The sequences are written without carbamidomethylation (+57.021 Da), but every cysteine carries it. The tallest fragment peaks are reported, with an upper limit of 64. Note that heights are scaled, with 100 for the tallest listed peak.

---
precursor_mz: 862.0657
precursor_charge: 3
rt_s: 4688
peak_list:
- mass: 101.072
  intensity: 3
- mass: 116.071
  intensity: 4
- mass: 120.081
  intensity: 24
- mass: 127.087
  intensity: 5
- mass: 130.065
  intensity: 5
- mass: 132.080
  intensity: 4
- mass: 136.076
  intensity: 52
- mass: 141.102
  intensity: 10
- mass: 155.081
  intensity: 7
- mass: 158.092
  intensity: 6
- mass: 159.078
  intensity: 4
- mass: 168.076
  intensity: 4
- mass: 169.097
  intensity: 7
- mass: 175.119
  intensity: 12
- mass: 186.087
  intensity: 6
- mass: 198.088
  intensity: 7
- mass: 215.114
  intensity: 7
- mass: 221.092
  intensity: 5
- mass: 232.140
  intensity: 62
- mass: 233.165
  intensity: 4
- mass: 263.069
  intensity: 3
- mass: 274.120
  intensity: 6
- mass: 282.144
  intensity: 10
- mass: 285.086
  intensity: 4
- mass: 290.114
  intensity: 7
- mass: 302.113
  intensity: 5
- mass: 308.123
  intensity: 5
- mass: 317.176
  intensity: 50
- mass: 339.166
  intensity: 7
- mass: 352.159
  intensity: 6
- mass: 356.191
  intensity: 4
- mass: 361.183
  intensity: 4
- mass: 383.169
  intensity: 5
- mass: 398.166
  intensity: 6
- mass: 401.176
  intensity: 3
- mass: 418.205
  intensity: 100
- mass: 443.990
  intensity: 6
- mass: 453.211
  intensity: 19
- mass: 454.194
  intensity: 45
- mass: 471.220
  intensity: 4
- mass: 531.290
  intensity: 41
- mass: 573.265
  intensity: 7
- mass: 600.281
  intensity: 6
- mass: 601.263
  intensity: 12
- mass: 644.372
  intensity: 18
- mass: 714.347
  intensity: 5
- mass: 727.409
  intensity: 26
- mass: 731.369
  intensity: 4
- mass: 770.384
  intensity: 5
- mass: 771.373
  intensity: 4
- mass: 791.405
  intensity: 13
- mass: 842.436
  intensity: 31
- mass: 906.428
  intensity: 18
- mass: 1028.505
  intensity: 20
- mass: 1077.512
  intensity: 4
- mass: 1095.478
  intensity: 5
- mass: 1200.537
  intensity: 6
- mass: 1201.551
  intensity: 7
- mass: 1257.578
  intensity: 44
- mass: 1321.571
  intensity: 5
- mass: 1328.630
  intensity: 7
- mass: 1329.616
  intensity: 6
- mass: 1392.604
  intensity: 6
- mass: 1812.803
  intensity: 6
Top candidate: QGLGDFIGYSGPAGGDWDM[Oxidation]LIGEGR
Est. probability: 99%
PTMs: oxidation on M19; Elemental formula: C113H166N30O38S; Calculated mass: 2583.1700 Da; Mass error: +2.0 ppm; Intensity explained: 81%; Residues the ladder does not order: Q1-G2, L3-G4, F6-I7, G8-P12, G14-W17
Labelled peaks: 418.205 = y4 | 232.140 = y2 | 136.076 = immonium Y | 454.194 = b5-NH3 | 1257.578 = y12-CH4SO | 531.290 = y5 | 842.436 = y8-CH4SO | 727.409 = y7-CH4SO | 120.081 = immonium F | 453.211 = b5-H2O | 644.372 = y6 | 906.428 = y8 | 791.405 = y7 | 601.263 = b6-NH3 | 175.119 = y1 | 282.144 = b3-NH3 | 141.102 = int(PA-CO) | 169.097 = int(PA) | 290.114 = int(GYS-H2O) | 215.114 = y2-NH3 | 155.081 = int(GP) | 339.166 = b4-NH3 | 1328.630 = y13-CH4SO | 186.087 = b2 | 274.120 = int(DW-CO) | 398.166 = int(PAGGD) | 600.281 = b6-H2O | 1392.604 = y13 | 158.092 = a2 | 1321.571 = y12 | 770.384 = b8-H2O | 714.347 = b7-NH3 | 302.113 = int(DW) | 221.092 = int(GY) | 308.123 = int(GYS) | 127.087 = int(GP-CO) | 731.369 = b7 | 1077.512 = b11-H2O | 168.076 = b2-H2O | 771.373 = b8-NH3 | 471.220 = b5 | 356.191 = b4 | 361.183 = y3 | 401.176 = y4-NH3 | 263.069 = int(DM[Oxidation]) | 101.072 = a1

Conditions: Digestion enzyme: trypsin. For these measurements the instrument was Q Exactive.